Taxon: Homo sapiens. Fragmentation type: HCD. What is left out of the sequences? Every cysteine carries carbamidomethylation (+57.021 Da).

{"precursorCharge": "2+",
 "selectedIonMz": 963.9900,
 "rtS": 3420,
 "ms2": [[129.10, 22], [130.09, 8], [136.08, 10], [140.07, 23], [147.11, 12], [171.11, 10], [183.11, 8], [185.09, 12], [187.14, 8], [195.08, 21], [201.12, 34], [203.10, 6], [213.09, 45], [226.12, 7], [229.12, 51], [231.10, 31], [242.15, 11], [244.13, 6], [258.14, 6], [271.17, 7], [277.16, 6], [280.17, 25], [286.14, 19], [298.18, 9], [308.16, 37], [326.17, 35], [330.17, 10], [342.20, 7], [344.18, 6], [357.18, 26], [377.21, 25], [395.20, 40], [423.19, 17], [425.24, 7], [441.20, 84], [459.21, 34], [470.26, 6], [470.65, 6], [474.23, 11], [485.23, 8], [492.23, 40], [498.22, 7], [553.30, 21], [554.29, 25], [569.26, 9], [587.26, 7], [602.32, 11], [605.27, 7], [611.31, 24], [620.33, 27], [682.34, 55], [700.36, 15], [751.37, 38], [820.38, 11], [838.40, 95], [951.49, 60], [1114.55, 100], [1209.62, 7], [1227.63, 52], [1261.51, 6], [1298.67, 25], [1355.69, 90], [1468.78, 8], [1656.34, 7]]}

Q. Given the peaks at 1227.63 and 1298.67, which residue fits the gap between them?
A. The gap comes to 71.04. The residue that fits is alanine (A), residue mass 71.04.

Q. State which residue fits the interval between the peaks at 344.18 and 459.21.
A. Observed difference: 115.03. Matching residue: aspartate (D). Residue mass: 115.03.

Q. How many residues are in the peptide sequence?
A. 17 residues in total.

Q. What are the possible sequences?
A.
* ETIDLGALYLSMKDTEK: fairly high, 90%

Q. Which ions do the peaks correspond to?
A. 129.10 y1-18 | 130.09 y1-17 | 136.08 imm. Y | 147.11 y1 | 171.11 LG internal | 183.11 LS-18 internal | 201.12 LS internal | 203.10 a2 | 213.09 b2-18 | 229.12 ID internal | 231.10 b2 | 242.15 LGA internal | 244.13 KD internal | 258.14 y2-18 | 277.16 LY internal | 286.14 DLG internal | 326.17 b3-18 | 330.17 TID internal | 342.20 IDL internal | 344.18 b3 | 357.18 DLGA internal | 377.21 y3 | 441.20 b4-18 | 459.21 b4 | 474.23 y4-18 | 492.23 y4 | 554.29 b5-18 | 602.32 y5-18 | 611.31 b6-18 | 620.33 y5 | 682.34 b7-18 | 700.36 b7 | 751.37 y6 | 820.38 y7-18 | 838.40 y7 | 951.49 y8 | 1114.55 y9 | 1209.62 y10-18 | 1227.63 y10 | 1298.67 y11 | 1355.69 y12 | 1468.78 y13

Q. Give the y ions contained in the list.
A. y1, y3, y4, y5, y6, y7, y8, y9, y10, y11, y12 and y13.

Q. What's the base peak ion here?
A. The peak at m/z 1114.55 is the ion y9, which here means the last 9 residues (YLSMKDTEK), charge 1+.

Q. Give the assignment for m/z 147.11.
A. m/z 147.11: y1, the last residue (K), charge 1+.

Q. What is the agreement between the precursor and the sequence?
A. Taking 963.9901 as the calculated m/z, the error equals -0.1 ppm.